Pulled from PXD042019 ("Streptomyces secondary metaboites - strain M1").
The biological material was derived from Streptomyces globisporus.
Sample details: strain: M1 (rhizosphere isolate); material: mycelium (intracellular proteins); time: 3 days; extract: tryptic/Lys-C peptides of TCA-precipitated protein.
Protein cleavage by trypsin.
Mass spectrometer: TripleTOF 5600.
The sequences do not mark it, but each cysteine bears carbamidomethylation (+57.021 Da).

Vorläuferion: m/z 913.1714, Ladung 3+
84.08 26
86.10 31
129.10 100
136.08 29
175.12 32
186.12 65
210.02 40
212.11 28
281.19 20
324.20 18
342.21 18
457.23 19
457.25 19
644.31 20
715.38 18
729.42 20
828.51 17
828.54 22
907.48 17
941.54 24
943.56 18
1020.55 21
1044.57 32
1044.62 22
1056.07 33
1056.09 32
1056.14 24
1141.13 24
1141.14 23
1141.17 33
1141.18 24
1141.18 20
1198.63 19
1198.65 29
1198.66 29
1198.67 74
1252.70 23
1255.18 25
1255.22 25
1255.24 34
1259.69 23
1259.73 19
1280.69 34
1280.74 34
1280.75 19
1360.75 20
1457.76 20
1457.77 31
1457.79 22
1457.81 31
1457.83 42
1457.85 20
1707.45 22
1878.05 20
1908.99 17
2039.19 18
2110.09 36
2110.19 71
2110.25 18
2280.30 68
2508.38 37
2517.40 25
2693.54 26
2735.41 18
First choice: [+43.0058]-GKLDGIAMRVPVPTGSATDLVVTLQR, probability 0.25
Precursor neutral mass: 2736.492 Da
What each peak is: 84.08 = K-NH3 immonium; 86.10 = L/I immonium; 175.12 = y1; 212.11 = b2-NH3; 324.20 = b3-H2O; 342.21 = b3; 828.54 = y7; 907.48 = prec-NH3 3+; 943.56 = y8; 1020.55 = y19 2+; 1044.62 = y9; 1056.09 = y20 2+; 1141.14 = y22 2+; 1198.66 = y23 2+; 1255.18 = y24 2+; 1259.69 = y12; 1360.75 = y13; 1457.79 = y14